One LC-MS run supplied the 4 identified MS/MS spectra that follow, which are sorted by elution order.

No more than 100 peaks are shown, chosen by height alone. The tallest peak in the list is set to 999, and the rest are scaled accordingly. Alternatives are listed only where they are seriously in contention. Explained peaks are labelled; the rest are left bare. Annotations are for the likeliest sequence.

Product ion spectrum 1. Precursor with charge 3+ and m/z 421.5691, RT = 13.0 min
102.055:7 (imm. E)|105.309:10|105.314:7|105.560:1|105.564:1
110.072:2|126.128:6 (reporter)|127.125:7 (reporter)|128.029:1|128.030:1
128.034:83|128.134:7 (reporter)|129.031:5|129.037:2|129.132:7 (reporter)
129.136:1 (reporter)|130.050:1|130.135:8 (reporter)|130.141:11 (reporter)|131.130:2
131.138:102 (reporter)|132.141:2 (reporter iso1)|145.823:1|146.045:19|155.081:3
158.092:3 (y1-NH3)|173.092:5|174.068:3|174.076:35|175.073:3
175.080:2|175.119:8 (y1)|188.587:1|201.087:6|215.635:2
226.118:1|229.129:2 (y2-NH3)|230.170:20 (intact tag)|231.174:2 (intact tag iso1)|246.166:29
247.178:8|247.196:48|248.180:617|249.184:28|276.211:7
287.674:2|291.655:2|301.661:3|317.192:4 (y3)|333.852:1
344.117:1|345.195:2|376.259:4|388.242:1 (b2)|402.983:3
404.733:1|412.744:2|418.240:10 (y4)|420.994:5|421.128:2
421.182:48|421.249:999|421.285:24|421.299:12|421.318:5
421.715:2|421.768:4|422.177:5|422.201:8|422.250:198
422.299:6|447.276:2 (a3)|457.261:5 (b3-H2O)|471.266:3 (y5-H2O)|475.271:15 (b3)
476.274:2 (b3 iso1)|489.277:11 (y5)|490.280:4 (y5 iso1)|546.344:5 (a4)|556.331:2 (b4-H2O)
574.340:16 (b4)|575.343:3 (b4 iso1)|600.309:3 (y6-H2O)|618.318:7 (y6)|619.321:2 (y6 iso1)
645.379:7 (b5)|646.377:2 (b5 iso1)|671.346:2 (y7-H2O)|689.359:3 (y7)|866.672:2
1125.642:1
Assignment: (+229.16)-GTSVAEATAAR
Chance of being right: 90%
Bond coverage: 8 of 10

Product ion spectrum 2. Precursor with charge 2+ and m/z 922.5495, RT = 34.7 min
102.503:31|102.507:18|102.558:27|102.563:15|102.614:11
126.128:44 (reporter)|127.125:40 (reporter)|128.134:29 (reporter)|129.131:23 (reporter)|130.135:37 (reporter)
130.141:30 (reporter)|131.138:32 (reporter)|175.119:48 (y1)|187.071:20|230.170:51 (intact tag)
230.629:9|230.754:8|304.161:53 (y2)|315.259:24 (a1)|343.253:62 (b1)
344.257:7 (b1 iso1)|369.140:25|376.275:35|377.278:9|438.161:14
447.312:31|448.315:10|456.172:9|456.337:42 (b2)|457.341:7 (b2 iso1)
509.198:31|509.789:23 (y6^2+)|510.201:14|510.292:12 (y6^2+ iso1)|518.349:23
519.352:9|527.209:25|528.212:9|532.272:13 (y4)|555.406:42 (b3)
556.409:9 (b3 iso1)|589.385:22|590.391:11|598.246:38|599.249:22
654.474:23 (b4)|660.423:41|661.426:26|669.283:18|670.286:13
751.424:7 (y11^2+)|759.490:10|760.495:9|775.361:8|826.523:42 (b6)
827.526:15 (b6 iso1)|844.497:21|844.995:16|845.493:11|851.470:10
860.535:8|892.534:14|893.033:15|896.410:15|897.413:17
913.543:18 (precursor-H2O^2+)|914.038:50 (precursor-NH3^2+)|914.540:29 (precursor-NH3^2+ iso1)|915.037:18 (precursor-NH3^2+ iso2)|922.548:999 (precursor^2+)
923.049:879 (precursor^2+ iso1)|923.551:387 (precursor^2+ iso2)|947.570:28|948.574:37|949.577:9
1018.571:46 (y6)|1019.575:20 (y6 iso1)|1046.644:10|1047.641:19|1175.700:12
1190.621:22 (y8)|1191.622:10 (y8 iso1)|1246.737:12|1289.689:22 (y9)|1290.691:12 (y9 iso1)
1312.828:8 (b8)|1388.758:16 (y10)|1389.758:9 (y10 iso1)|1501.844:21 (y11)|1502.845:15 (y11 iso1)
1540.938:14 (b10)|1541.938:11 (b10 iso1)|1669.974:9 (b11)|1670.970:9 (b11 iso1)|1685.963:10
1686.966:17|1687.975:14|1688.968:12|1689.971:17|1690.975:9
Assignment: (+229.16)-ILVVGDK(+229.16)EVEER
Chance of being right: 99%
Bond coverage: 8 of 11

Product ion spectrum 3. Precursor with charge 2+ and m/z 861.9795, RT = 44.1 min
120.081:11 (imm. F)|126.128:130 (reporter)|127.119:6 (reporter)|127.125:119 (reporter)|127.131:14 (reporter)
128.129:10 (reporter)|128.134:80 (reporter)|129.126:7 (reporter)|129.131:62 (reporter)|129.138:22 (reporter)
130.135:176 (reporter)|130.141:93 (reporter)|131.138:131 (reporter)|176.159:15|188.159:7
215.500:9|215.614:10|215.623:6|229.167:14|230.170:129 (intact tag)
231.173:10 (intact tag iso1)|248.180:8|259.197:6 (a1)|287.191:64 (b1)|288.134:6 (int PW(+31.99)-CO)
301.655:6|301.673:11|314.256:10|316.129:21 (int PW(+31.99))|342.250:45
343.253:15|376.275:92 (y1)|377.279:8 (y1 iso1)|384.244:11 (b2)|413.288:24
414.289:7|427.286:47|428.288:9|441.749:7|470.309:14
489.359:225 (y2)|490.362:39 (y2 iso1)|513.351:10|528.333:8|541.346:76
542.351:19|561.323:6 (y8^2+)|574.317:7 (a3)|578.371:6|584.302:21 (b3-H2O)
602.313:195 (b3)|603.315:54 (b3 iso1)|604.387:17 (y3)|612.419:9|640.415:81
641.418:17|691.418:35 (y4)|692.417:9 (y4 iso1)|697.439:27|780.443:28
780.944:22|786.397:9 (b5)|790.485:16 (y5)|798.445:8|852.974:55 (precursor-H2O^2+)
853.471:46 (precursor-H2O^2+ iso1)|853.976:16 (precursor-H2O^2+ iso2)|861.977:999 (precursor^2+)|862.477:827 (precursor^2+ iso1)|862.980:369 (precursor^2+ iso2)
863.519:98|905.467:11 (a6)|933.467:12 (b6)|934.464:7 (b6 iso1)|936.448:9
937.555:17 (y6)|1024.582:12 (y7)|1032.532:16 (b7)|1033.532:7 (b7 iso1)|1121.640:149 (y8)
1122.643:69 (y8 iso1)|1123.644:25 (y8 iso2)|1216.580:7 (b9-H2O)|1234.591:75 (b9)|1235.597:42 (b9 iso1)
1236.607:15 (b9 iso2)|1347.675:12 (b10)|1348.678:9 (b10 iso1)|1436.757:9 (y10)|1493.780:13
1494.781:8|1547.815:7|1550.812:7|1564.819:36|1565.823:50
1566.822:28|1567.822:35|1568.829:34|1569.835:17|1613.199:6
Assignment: (+229.16)-GPW(+31.99)PSFVSDIK(+229.16)
Chance of being right: 90%
Bond coverage: 10 of 10

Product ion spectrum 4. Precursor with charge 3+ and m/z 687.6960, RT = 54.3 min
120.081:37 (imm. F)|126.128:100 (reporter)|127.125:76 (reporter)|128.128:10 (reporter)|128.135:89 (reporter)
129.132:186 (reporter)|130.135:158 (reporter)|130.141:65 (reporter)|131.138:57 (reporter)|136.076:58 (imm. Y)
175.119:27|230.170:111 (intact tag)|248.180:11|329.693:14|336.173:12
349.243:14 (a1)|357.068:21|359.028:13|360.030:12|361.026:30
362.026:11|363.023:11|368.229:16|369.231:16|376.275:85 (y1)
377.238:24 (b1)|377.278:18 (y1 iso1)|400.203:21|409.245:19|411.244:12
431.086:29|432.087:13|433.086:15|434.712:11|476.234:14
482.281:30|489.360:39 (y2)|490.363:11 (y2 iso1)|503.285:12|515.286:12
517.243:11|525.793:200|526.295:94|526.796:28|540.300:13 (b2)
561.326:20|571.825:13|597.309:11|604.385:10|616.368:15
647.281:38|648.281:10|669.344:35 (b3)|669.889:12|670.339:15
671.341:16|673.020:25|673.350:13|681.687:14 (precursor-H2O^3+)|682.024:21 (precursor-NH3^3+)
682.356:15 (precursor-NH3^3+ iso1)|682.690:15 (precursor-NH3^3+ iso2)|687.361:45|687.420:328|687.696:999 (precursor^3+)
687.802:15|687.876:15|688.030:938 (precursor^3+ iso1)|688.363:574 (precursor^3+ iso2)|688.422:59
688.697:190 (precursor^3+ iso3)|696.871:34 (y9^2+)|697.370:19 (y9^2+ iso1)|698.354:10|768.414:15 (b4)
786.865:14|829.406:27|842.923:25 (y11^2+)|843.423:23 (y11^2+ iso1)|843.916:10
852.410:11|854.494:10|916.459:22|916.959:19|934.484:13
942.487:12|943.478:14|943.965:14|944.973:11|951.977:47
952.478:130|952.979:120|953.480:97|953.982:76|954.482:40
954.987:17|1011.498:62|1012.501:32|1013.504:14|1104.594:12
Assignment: (+229.16)-FYEVQDYFTQLK(+229.16) + a sodium ion in place of a proton (+21.982 Da) (site open)
Chance of being right: 90%

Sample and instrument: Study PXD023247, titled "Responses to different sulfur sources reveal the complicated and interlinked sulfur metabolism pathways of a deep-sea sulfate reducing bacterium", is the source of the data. Sampled organism(s): Oceanidesulfovibrio marinus. Recorded for this sample: run type: fraction series; strain: CS1; material: cells. The protein sample was treated with trypsin for digestion. The peptide ions were fragmented by HCD; the mass spectrometer was Q Exactive Plus.